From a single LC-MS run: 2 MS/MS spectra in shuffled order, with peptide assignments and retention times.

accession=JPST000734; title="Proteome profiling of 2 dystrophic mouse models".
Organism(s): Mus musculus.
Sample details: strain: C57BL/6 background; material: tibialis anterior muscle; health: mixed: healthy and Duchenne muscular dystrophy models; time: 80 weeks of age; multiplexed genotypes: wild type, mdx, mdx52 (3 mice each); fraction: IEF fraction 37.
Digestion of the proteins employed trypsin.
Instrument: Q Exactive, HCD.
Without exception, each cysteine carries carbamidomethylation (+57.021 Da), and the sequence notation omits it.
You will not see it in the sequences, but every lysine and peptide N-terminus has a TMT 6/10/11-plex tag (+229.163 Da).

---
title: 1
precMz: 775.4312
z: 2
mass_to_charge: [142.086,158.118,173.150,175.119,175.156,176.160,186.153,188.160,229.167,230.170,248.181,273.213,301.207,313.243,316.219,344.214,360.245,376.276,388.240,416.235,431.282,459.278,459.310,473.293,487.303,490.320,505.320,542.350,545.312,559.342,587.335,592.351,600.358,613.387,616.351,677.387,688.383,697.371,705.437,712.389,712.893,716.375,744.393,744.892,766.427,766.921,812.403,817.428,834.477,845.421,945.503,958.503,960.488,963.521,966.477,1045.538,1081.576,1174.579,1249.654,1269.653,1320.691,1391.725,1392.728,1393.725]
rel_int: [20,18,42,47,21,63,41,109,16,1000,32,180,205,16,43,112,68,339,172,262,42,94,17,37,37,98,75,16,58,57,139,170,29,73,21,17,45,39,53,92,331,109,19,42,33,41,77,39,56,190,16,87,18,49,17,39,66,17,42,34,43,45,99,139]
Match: ASAQEEISQ[+0.9840]K (prob. 99%)
Annotation: y1 = 376.276, y2 = 505.320, y3 = 592.351, y4 = 705.437, y5 = 834.477, y6 = 963.521, y9 = 1249.654, b1 = 301.207, b2 = 388.240, b3 = 459.278, b4 = 587.335, b5 = 716.375, b6 = 845.421, b7 = 958.503, b8 = 1045.538, b9 = 1174.579, y6-H2O = 945.503, a1 = 273.213, a2 = 360.245, a3 = 431.282, a4 = 559.342, a5 = 688.383, a6 = 817.428, p-H2O++ = 766.427, p-NH3++ = 766.921, cleaved tag = 230.170
Elution time: 27.0 minutes

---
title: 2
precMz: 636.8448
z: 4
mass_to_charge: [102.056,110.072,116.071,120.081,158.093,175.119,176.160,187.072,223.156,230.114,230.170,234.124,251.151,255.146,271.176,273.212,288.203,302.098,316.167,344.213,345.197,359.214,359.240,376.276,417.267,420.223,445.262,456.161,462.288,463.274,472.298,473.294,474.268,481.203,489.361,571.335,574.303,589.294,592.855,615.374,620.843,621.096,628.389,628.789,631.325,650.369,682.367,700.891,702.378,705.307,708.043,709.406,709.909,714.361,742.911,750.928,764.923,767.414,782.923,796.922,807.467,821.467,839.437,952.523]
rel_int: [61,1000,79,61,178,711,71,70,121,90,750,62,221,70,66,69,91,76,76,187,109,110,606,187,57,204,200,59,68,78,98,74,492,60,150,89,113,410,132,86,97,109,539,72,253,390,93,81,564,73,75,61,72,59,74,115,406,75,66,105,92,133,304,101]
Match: NTQ[+0.9840]GM[+15.9949]LKDTQLHLDDALR (prob. 95%)
Annotation: y1 = 175.119, y2 = 288.203, y3 = 359.240, y4 = 474.268, y5 = 589.294, y6 = 702.378, y7 = 839.437, y7++ = 420.223, y8 = 952.523, b1 = 344.213, b2 = 445.262, b3 = 574.303, b4 = 631.325, b8++ = 682.367, b10++ = 796.922, y1-NH3 = 158.093, y2-NH3 = 271.176, b5-CH4SO = 714.361, a2 = 417.267, p-CH4SO++++ = 620.843, Q[+0.9840]G internal = 187.072, LH-CO internal = 223.156, TQ internal = 230.114, LH internal = 251.151, DDA internal = 302.098, KD internal = 473.294, HLDD internal = 481.203, imm. H = 110.072, cleaved tag = 230.170, p-CH4SO++++ isotope = 621.096
Elution time: 40.1 minutes